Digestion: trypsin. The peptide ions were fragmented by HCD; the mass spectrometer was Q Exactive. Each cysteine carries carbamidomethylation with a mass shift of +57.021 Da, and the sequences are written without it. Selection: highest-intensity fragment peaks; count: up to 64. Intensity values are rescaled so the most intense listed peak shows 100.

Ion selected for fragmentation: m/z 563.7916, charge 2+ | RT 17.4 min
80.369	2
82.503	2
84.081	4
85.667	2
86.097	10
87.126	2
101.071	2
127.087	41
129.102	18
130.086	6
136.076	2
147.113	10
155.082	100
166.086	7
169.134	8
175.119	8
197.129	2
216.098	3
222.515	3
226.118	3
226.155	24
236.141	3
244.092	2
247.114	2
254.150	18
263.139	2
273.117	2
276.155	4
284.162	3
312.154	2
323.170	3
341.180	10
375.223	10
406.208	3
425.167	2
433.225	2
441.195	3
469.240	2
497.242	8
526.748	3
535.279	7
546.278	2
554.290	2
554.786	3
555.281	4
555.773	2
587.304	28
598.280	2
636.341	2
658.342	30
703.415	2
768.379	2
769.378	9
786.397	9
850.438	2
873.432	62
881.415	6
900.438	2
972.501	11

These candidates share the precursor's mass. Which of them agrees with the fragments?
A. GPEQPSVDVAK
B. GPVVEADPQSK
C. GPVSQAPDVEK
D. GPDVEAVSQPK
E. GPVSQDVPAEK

Best fit: C

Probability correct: 99%
Ion assignments: 84.081 K-NH3 immonium, 101.071 Q immonium, 127.087 a2, 129.102 y1-H2O, 130.086 y1-NH3, 147.113 y1, 155.082 b2, 169.134 internal-PV-CO, 197.129 internal-PV, 216.098 internal-SQ, 226.155 a3, 236.141 b3-H2O, 254.150 b3, 276.155 y2, 284.162 internal-PVS, 312.154 internal-PDV, 323.170 b4-H2O, 341.180 b4, 375.223 y3, 441.195 internal-PDVE, 469.240 b5, 535.279 y10++, 554.786 parent-H2O++, 555.281 parent-NH3++, 587.304 y5, 658.342 y6, 768.379 y7-H2O, 769.378 y7-NH3, 786.397 y7, 873.432 y8, 972.501 y9